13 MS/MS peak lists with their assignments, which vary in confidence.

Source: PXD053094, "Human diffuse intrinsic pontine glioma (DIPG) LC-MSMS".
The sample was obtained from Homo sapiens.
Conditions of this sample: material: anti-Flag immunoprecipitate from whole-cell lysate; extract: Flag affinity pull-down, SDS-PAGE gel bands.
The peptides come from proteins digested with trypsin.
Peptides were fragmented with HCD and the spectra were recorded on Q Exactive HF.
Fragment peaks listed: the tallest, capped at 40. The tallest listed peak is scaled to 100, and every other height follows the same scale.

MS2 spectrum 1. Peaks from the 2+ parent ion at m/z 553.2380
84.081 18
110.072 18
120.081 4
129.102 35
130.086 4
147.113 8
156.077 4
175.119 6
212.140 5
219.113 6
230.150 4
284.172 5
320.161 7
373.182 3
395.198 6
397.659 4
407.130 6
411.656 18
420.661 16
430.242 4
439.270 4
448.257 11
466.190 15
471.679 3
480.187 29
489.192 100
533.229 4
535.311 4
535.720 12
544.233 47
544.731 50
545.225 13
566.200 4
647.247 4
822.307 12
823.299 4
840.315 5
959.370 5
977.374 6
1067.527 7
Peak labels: none made
Ranked matches: unassigned

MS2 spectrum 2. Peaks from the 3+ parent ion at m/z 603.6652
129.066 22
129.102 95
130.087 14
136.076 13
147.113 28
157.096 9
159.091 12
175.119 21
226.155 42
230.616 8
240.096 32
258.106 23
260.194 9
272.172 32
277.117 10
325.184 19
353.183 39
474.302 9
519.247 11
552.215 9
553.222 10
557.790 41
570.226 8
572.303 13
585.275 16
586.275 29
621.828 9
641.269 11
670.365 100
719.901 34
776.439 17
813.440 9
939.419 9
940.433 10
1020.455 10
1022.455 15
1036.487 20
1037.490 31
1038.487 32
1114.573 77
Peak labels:
* 147.113 = y1+
* 474.302 = y4+
* 1114.573 = y9+
* 557.790 = y9++
* 670.365 = y11++
* 719.901 = y12++
* 776.439 = y13++
* 258.106 = b2+
* 129.102 = y1-H2O+
* 130.087 = y1-NH3+
* 813.440 = y7-H2O+
* 240.096 = b2-H2O+
* 353.183 = b3-H2O+
* 226.155 = internal-PK
Ranked matches:
  EQIVPKPE(+57.02)EEVAQKK (prob. 0.50)
  EQIVPKPEE(+57.02)EVAQKK (prob. 0.10)
  EQIVPKPEEE(+57.02)VAQKK (prob. 0.10)
The peaks do not settle the modification site.

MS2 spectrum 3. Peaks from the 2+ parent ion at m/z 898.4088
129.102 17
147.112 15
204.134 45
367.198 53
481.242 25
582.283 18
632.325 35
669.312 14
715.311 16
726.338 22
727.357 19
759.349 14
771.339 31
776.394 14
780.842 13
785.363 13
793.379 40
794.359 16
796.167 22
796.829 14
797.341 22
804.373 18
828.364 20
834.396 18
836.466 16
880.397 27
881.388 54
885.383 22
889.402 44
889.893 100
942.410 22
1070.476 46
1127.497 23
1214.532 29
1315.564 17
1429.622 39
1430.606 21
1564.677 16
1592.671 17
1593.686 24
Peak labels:
* 147.112 = y1+
* 204.134 = y2+
* 367.198 = y3+
* 481.242 = y4+
* 582.283 = y5+
* 669.312 = y6+
* 726.338 = y7+
* 771.339 = b10+
* 828.364 = b11+
* 885.383 = b12+
* 942.410 = b13+
* 1070.476 = b14+
* 1127.497 = b15+
* 1214.532 = b16+
* 1315.564 = b17+
* 1429.622 = b18+
* 715.311 = b18++
* 1592.671 = b19+
* 796.829 = b19++
* 129.102 = y1-H2O+
* 804.373 = y19-NH3++
* 1564.677 = a19+
* 889.402 = prec-H2O++
* 889.893 = prec-NH3++
* 1593.686 = b19+ isotope
Ranked matches:
  GNR(+14.02)GSGGGGGGGGQGSTNYGK (prob. 0.75)

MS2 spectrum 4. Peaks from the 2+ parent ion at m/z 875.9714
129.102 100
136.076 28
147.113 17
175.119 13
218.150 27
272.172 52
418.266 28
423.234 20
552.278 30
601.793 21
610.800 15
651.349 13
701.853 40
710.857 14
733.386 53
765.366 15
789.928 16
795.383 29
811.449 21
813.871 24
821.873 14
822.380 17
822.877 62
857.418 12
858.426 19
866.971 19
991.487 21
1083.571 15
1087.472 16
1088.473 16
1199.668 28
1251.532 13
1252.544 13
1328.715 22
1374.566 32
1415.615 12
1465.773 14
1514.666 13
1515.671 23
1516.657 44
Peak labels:
* 147.113 = y1+
* 218.150 = y2+
* 418.266 = y4+
* 610.800 = b11++
* 710.857 = b13++
* 129.102 = y1-H2O+
* 601.793 = b11-H2O++
* 701.853 = b13-H2O++
* 866.971 = prec-H2O++
Ranked matches:
  VAIHEAMEQQT(-18.01)ISIAK (prob. 0.15)
  VAIHE(-18.01)AMEQQTISIAK (prob. 0.10)
  VAIHEAME(-18.01)QQTISIAK (prob. 0.10)
The peaks do not settle the modification site.

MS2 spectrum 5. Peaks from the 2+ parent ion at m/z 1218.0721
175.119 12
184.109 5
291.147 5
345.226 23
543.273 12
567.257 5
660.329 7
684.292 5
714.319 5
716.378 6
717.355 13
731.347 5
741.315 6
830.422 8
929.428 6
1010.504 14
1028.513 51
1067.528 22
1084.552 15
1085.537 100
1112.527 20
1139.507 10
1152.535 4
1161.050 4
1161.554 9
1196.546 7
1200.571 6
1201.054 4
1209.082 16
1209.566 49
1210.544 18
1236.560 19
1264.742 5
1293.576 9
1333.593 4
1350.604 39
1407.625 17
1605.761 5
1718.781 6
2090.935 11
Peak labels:
* 175.119 = y1+
* 345.226 = y3+
* 717.355 = y6+
* 1085.537 = y9+
* 1200.571 = y10+
* 1112.527 = y19++
* 1161.050 = y20++
* 731.347 = b7+
* 830.422 = b8+
* 1350.604 = b12+
* 1718.781 = b15+
* 2090.935 = b18+
* 1067.528 = y9-H2O+
* 1152.535 = y20-NH3++
* 291.147 = b3-H2O+
* 567.257 = b6-NH3+
* 714.319 = b7-NH3+
* 1333.593 = b12-NH3+
* 184.109 = a2+
* 1209.566 = prec-NH3++
* 741.315 = internal-PRDAE(+57.02)D
* 1161.554 = y20++ isotope
Ranked matches:
  NPPGFAFVEFEDPRDAE(+57.02)DAVR (prob. 0.25)
  NPPGFAFVEFEDPRDAED(+57.02)AVR (prob. 0.15)
The peaks do not settle the modification site.

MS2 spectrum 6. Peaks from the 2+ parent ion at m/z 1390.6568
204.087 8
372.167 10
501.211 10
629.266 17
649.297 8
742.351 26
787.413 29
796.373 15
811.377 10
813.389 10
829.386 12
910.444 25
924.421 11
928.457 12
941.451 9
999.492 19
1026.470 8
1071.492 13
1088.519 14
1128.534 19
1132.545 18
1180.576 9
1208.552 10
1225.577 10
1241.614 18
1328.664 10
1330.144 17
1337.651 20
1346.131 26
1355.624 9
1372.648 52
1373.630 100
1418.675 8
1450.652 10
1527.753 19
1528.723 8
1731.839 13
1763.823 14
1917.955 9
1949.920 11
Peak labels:
* 372.167 = b3+
* 501.211 = b4+
* 629.266 = b5+
* 742.351 = b6+
* 829.386 = b7+
* 928.457 = b8+
* 999.492 = b9+
* 1128.534 = b10+
* 1241.614 = b11+
* 1527.753 = b14+
* 1763.823 = y15-H2O+
* 1346.131 = y23-H2O++
* 811.377 = b7-H2O+
* 910.444 = b8-H2O+
Ranked matches:
  AYHEQLSVAEITNAC(+57.02)FE(+14.02)PANQM(+15.99)VK (prob. 0.30)

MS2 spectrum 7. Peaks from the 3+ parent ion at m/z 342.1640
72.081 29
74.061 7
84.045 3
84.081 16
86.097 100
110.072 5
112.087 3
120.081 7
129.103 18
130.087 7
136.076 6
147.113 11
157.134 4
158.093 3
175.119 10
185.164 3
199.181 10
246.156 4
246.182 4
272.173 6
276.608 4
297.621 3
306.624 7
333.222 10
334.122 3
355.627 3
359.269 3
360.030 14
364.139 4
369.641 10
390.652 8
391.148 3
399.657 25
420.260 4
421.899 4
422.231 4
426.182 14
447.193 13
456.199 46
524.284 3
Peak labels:
* 175.119 = y1+
* 246.156 = y2+
* 364.139 = y6++
* 399.657 = y7++
* 456.199 = y8++
* 158.093 = y1-NH3+
* 355.627 = y6-NH3++
* 390.652 = y7-H2O++
* 391.148 = y7-NH3++
* 447.193 = y8-H2O++
* 199.181 = a2+
* 84.045 = E-H2O immonium
* 86.097 = L/I immonium
* 112.087 = R-NH3 immonium
Ranked matches:
  LLADQAEAR, carrying a calcium ion in place of two protons (+37.947 Da) at an undetermined site (prob. 0.90)

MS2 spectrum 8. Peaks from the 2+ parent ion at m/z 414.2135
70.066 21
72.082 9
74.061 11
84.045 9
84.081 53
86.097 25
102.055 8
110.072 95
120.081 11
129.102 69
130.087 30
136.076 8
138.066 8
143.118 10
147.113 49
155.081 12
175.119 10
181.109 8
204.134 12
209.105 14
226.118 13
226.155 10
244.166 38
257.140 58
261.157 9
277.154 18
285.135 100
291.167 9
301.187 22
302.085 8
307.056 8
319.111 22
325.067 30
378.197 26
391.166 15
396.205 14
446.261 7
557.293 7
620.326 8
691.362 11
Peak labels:
* 147.113 = y1+
* 446.261 = y4+
* 129.102 = y1-H2O+
* 130.087 = y1-NH3+
* 557.293 = y5-NH3+
* 84.045 = a1+
* 155.081 = a2+
* 226.118 = a3+
* 72.082 = V immonium
* 84.081 = K-NH3 immonium
* 102.055 = E immonium
Ranked matches:
  (-18.01)-EAAQEAVK (prob. 0.40)

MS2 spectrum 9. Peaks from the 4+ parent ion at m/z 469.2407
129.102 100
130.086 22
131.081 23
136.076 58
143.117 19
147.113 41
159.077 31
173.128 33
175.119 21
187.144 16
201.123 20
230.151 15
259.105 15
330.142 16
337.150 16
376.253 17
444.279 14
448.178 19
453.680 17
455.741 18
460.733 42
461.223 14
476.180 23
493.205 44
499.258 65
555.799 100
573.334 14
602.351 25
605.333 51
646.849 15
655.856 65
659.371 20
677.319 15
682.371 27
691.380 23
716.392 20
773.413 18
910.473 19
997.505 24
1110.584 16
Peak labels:
* 147.113 = y1+
* 376.253 = y3+
* 602.351 = y5+
* 716.392 = y6+
* 910.473 = y7+
* 455.741 = y7++
* 997.505 = y8+
* 499.258 = y8++
* 1110.584 = y9+
* 555.799 = y9++
* 605.333 = y10++
* 655.856 = y11++
* 691.380 = y12++
* 159.077 = b2+
* 330.142 = b4+
* 493.205 = b5+
* 129.102 = y1-H2O+
* 130.086 = y1-NH3+
* 646.849 = y11-H2O++
* 682.371 = y12-H2O++
* 476.180 = b5-NH3+
* 131.081 = a2+
* 173.128 = internal-TV-CO
* 201.123 = internal-TV
* 230.151 = internal-TK
* 259.105 = internal-SGN
* 136.076 = Y immonium
Ranked matches:
  ASGNYATVISH(+57.02)NPETKK (prob. 0.50)
  ASGNYATVISHNPE(+57.02)TKK (prob. 0.20)
The peaks do not settle the modification site.

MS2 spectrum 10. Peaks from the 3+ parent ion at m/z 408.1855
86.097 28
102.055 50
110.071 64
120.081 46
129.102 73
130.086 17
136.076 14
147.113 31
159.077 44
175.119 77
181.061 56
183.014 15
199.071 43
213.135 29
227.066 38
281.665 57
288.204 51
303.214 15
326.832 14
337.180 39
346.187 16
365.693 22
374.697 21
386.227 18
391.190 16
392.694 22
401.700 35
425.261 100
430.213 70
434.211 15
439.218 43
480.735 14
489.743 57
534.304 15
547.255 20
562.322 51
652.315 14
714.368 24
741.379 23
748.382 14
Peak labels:
* 175.119 = y1+
* 288.204 = y2+
* 425.261 = y3+
* 213.135 = y3++
* 562.322 = y4+
* 281.665 = y4++
* 748.382 = y5+
* 374.697 = y5++
* 439.218 = y6++
* 489.743 = y7++
* 326.832 = y7+++
* 547.255 = y8++
* 365.693 = y5-H2O++
* 430.213 = y6-H2O++
* 480.735 = y7-H2O++
* 227.066 = b2-H2O+
* 102.055 = a1+
* 86.097 = L/I immonium
* 110.071 = H immonium
Ranked matches:
  EDTEE(+57.02)HHLR (prob. 0.70)

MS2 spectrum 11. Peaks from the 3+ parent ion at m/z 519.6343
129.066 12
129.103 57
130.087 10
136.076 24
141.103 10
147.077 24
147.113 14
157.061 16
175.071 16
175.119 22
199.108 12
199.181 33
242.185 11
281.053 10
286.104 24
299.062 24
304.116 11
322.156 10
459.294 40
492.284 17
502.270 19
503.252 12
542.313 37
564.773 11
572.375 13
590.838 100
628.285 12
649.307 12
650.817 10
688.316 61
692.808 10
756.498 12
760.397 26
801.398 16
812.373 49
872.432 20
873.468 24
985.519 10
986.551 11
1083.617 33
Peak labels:
* 147.113 = y1+
* 459.294 = y4+
* 572.375 = y5+
* 756.498 = y7+
* 688.316 = b5+
* 801.398 = b6+
* 872.432 = b7+
* 985.519 = b8+
* 129.103 = y1-H2O+
* 130.087 = y1-NH3+
Ranked matches:
  R(+14.02)VC(+57.02)EEIAIIPSKK (prob. 0.40)
  RVC(+57.02)EE(+14.02)IAIIPSKK (prob. 0.25)
  RVC(+57.02)E(+14.02)EIAIIPSKK (prob. 0.25)
The peaks do not settle the modification site.

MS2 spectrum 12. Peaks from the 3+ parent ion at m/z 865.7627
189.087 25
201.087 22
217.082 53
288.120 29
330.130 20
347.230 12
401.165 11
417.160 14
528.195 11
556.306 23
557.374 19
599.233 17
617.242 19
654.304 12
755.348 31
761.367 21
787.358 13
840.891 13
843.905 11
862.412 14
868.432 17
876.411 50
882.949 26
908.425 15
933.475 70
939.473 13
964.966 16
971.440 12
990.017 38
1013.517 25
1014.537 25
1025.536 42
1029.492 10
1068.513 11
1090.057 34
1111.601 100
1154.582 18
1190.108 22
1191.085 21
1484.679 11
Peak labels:
* 347.230 = y3+
* 1111.601 = y11+
* 556.306 = y11++
* 882.949 = y17++
* 933.475 = y18++
* 990.017 = y19++
* 1025.536 = y20++
* 1090.057 = y21++
* 1154.582 = y22++
* 1190.108 = y23++
* 217.082 = b2+
* 288.120 = b3+
* 417.160 = b4+
* 617.242 = b6+
* 1484.679 = b14+
* 528.195 = b5-H2O+
* 599.233 = b6-H2O+
* 189.087 = a2+
* 201.087 = internal-EA
* 330.130 = internal-EAE
* 401.165 = internal-AEEA
Ranked matches:
  SEAEEAITSFN(-17.03)GHKPPGSSEPITVK (prob. 0.35)

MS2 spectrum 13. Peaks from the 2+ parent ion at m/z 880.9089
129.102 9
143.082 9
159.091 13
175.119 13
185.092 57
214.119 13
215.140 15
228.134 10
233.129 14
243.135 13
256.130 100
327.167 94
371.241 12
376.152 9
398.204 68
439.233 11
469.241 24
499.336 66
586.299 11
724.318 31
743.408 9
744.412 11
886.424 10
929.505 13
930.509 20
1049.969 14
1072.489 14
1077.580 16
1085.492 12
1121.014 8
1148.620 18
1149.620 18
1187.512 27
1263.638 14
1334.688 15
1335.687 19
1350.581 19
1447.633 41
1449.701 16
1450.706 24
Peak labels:
* 175.119 = y1+
* 439.233 = y3+
* 586.299 = y4+
* 886.424 = y6+
* 1072.489 = y7+
* 1187.512 = y8+
* 1350.581 = y9+
* 1447.633 = y10+
* 724.318 = y10++
* 243.135 = b2+
* 215.140 = a2+
* 376.152 = internal-PYD
* 159.091 = W immonium
Ranked matches:
  ELAPYDE(+57.02)NWFYTR (prob. 0.75)